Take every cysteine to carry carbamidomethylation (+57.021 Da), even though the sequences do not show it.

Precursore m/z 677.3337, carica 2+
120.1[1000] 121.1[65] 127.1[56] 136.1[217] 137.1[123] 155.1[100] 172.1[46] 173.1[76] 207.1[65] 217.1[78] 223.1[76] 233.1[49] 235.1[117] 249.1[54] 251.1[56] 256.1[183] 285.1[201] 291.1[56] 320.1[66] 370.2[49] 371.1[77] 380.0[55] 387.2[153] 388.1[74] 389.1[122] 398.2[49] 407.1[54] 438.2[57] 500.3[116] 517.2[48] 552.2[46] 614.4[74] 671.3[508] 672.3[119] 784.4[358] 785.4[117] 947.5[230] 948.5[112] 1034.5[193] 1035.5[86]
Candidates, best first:
1. GDFSYIGNLMTK(+8.01) (prob. 0.99)
Modifications: a heavy SILAC label on K12
Monoisotopic mass: 1352.6526 Da
Matched intensity: 74%
Bonds covered: 10 of 11
Source protein: Condensin complex subunit 3 (NCAPG, Q9BPX3)
Species: Homo sapiens
Precursor neutral mass: 1352.653 Da
Assigned peaks:
| m/z | ion |
|---|---|
| 120.1 | Imm-F |
| 136.1 | Imm-Y |
| 155.1 | y1 |
| 173.1 | b2 |
| 256.1 | y2 |
| 320.1 | b3 |
| 370.2 | y3-17 |
| 387.2 | y3 |
| 389.1 | b4-18 |
| 407.1 | b4 |
| 500.3 | y4 |
| 552.2 | b5-18 |
| 614.4 | y5 |
| 671.3 | y6 |
| 672.3 | y6 iso1 |
| 784.4 | y7 |
| 785.4 | y7 iso1 |
| 947.5 | y8 |
| 948.5 | y8 iso1 |
| 1034.5 | y9 |
| 1035.5 | y9 iso1 |

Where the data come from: In terms of species, the sample is from Homo sapiens. Instrument of acquisition: Orbitrap Fusion. The fragment scans are low resolution (about ±0.5 m/z).